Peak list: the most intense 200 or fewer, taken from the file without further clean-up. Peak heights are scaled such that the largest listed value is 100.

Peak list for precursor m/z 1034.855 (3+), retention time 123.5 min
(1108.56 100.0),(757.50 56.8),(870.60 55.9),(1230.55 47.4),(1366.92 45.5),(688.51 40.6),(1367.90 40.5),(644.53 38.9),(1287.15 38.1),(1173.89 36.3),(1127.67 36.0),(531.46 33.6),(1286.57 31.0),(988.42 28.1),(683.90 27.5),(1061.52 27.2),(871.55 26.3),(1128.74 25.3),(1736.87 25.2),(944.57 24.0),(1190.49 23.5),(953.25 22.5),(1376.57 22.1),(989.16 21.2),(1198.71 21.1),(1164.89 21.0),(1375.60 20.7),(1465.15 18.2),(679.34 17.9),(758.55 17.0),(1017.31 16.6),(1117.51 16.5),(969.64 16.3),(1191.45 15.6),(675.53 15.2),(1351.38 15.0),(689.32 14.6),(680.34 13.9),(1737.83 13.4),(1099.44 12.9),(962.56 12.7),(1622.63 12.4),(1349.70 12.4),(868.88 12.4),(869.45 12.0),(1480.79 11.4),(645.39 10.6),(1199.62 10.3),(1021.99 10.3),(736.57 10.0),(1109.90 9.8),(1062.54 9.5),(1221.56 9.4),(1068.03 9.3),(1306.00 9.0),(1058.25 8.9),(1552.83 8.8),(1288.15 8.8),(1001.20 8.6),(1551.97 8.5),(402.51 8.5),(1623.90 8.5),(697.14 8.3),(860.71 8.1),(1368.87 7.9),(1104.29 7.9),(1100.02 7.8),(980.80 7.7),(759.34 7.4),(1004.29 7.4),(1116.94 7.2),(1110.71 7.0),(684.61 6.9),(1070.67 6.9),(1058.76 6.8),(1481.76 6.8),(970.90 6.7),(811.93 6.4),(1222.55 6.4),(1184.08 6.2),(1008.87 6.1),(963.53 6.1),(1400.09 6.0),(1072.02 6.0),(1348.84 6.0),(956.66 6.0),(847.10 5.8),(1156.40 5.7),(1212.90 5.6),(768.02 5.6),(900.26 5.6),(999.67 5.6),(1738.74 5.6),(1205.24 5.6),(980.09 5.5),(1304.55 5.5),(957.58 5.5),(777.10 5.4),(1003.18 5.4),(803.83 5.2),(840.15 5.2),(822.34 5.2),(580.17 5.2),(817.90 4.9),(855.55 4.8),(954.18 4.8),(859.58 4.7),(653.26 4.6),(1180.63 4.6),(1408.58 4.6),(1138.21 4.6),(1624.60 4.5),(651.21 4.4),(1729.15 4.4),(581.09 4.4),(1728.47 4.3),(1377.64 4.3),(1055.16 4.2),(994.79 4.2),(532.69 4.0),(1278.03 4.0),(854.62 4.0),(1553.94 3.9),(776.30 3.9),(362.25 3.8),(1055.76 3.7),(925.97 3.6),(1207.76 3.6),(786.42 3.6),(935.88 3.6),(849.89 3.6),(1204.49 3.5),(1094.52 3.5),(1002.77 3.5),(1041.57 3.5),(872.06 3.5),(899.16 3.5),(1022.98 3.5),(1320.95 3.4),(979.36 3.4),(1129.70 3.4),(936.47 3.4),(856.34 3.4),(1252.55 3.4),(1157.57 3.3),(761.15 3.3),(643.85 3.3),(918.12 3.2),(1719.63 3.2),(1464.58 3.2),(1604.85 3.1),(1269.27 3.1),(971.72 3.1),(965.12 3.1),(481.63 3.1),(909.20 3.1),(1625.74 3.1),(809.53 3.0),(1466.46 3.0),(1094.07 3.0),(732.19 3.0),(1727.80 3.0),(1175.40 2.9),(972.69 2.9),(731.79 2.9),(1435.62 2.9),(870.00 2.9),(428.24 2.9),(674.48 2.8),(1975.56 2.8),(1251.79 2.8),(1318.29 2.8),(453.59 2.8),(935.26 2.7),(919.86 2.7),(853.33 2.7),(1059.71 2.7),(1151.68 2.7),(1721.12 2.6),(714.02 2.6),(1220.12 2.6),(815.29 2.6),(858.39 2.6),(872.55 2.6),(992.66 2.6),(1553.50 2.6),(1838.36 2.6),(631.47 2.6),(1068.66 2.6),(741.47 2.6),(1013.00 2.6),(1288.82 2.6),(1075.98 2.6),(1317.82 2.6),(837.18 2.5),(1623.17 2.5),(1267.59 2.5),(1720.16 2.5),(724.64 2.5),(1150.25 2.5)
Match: unassigned
Neutral mass: 3101.543 Da

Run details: Species: Mus musculus. Sample details: material: retina; mixed conditions: nine mouse strains at 4, 12 and 18 months, both sexes, plus pooled carrier channel. The enzyme used for digestion was trypsin. Spectra were recorded on Orbitrap Eclipse using CID fragmentation. Fragments were measured at unit resolution, so match them within 0.5 m/z.